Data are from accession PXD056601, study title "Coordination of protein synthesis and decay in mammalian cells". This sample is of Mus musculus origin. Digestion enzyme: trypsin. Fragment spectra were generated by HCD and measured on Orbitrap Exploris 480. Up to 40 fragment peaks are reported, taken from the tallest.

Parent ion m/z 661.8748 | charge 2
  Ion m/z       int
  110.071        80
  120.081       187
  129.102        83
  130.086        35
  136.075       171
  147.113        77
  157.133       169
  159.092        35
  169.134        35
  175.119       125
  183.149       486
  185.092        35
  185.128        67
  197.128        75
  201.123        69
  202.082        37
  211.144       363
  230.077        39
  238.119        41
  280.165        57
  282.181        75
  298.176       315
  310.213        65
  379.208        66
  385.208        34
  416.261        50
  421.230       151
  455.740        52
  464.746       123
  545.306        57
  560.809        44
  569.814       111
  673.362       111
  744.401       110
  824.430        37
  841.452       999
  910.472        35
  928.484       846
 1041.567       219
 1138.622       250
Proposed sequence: ALPLSPAQELQR
Estimated confidence: very high
Also possible: none close
Formula: C58H99N17O18
Monoisotopic mass: 1321.7354 Da
Precursor mass error: -0.3 ppm
Explained intensity: 82%
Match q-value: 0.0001
Protein's organism: Mus musculus
Order not fixed by the main ion series: A1-L2, L10-Q11
Fragment ions: 157.133: a2; 175.119: y1; 183.149: internal-LP-28; 185.092: internal-SP; 185.128: b2; 201.123: internal-LS; 211.144: internal-LP; 280.165: internal-PLS-18; 282.181: b3; 298.176: internal-PLS; 416.261: y3; 421.230: y7(2+); 455.740: y8-18(2+); 464.746: y8(2+); 545.306: y4; 560.809: y10-18(2+); 569.814: y10(2+); 673.362: y5; 744.401: y6; 824.430: y7-17; 841.452: y7; 910.472: y8-18; 928.484: y8; 1041.567: y9; 1138.622: y10